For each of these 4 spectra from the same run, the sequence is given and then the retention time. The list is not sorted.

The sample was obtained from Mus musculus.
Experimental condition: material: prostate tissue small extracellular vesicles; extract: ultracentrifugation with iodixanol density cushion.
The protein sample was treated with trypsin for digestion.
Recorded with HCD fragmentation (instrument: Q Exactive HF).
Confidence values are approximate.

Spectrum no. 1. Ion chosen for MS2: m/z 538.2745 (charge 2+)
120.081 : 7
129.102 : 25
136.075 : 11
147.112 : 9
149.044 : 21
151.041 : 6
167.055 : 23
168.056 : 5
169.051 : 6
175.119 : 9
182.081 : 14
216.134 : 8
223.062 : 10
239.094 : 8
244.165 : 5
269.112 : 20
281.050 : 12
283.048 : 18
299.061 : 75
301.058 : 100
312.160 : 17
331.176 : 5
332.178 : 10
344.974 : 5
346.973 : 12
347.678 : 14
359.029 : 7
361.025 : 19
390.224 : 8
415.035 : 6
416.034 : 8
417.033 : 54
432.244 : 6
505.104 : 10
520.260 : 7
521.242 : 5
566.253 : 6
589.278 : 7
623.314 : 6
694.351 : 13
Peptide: KIEDHAISY - 98%
Fragment assignments:
- y2, 269.11
- b5(2+), 312.16
- b6(2+), 347.68
- y1, 182.08
- b6, 694.35
- Imm-Y, 136.08
- b5, 623.31
Retention time: 18.1 min

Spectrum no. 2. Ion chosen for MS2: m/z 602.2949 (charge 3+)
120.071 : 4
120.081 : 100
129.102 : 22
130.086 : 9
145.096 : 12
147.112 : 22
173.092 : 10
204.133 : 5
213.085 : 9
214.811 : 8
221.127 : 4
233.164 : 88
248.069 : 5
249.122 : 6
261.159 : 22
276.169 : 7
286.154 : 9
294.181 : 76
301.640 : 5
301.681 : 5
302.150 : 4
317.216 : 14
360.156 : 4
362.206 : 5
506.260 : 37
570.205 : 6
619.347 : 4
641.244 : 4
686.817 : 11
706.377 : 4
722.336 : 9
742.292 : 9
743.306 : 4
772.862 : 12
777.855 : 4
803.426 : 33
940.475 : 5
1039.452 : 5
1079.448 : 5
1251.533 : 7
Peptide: LFTASC(cam)GQHPSLPDFK - 99%
Fragment assignments:
- Imm-F, 120.08
- a2, 233.16
- y2, 294.18
- y4, 506.26
- y7, 803.43
- y1-H2O, 129.10
- y1, 147.11
- b2, 261.16
- y14(2+), 772.86
- int(TA-CO), 145.10
- y12(2+), 686.82
- int(TA), 173.09
- y1-NH3, 130.09
- y13(2+), 722.34
- int(PD), 213.09
- y2-H2O, 276.17
- int(FT), 249.12
- int(SC(cam)), 248.07
- b3, 362.21
- y5, 619.35
- int(PDF), 360.16
- int(FT-CO), 221.13
- y6, 706.38
Retention time: 36.0 min

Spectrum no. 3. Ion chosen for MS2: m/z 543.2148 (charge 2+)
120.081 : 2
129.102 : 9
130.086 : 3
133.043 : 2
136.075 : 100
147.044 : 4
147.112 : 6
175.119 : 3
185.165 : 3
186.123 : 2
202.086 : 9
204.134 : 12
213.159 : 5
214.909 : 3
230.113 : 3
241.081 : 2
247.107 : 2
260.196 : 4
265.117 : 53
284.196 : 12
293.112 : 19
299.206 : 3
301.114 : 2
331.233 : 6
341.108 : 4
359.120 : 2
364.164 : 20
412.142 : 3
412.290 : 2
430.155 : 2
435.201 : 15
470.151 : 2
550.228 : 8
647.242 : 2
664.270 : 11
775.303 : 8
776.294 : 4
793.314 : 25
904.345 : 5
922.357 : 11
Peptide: YEENDAC(cam)GK - 99%
Fragment assignments:
- Imm-Y, 136.08
- a2, 265.12
- y7, 793.31
- y3, 364.16
- b2, 293.11
- y4, 435.20
- y2, 204.13
- y8, 922.36
- y6, 664.27
- y1-H2O, 129.10
- y7-H2O, 775.30
- y5, 550.23
- y1, 147.11
- y8-H2O, 904.35
- int(END-H2O), 341.11
- y1-NH3, 130.09
- y2-H2O, 186.12
- int(ENDA), 430.16
- y6-NH3, 647.24
- Imm-C(cam), 133.04
- int(NDA), 301.11
- int(END), 359.12
Retention time: 15.1 min

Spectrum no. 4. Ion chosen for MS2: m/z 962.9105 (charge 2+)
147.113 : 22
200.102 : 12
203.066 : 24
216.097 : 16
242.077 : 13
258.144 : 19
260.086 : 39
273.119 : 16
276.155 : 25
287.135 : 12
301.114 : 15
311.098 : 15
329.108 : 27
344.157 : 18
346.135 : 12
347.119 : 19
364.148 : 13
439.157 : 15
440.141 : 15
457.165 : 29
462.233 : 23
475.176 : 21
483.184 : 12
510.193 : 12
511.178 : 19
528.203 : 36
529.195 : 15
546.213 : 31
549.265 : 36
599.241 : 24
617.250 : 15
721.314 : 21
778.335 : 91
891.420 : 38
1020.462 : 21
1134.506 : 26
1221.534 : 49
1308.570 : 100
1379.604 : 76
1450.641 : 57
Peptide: SDGSQAASSNELGD(cam)SWEK - 90%
Fragment assignments:
- y11, 1308.57
- y6, 778.34
- y12, 1379.60
- y13, 1450.64
- y10, 1221.53
- b3, 260.09
- y7, 891.42
- y4, 549.27
- b6-H2O, 528.20
- b6, 546.21
- b5-H2O, 457.17
- b4-H2O, 329.11
- y9, 1134.51
- y2, 276.16
- b7-H2O, 599.24
- b2, 203.07
- y3, 462.23
- y1, 147.11
- y5, 721.31
- b5, 475.18
- y8, 1020.46
- y2-H2O, 258.14
- b4, 347.12
- int(GSQA), 344.16
- int(SQ), 216.10
- int(GSQ), 273.12
- b7, 617.25
- b3-H2O, 242.08
- int(QA), 200.10
- int(SQA), 287.14
Retention time: 26.1 min